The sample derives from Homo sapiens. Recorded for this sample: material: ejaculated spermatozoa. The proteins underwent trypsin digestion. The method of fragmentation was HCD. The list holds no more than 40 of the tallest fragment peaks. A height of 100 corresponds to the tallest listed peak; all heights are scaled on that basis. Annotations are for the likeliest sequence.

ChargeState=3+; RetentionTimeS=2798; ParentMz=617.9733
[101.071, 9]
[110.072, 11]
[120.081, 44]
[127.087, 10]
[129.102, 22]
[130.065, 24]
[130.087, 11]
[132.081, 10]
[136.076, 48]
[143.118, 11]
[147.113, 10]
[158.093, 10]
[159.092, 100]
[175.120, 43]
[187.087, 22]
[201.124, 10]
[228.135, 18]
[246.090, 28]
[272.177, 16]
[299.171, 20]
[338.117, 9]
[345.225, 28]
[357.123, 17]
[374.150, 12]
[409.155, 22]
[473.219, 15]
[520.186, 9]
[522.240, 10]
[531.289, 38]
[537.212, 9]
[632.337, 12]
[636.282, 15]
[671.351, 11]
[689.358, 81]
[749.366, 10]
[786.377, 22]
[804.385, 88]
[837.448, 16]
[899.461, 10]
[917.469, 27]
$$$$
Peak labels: y1+ +R (175.120), y3+ +GL (345.225), y5+ +GE (531.289), y6+ +T (632.337), y7+ +G (689.358), y8+ +D (804.385), y9+ +I (917.469), b4+ (473.219), b5+ +Y (636.282), b6+ +I (749.366), y1-NH3+ (158.093), y7-H2O+ (671.351), y8-H2O+ (786.377), y9-H2O+ (899.461), Imm-Q (101.071), Imm-Y (136.076), Imm-W (159.092)
Possible peptides:
1. (carb)-VQAMYIWIDGTGEGLR | 99%
PTMs: carbamylation on the N-terminus
Chemical formula: C82H126N22O25S
Theoretical neutral mass: 1850.8985 Da
Mass error: -0.2 ppm
Bond coverage: 10 of 15
From protein: Glutamine synthetase (GLUL, P15104)
Protein's organism: Homo sapiens
Order not fixed by the main ion series: V1-M4, G12-E13, G14-L15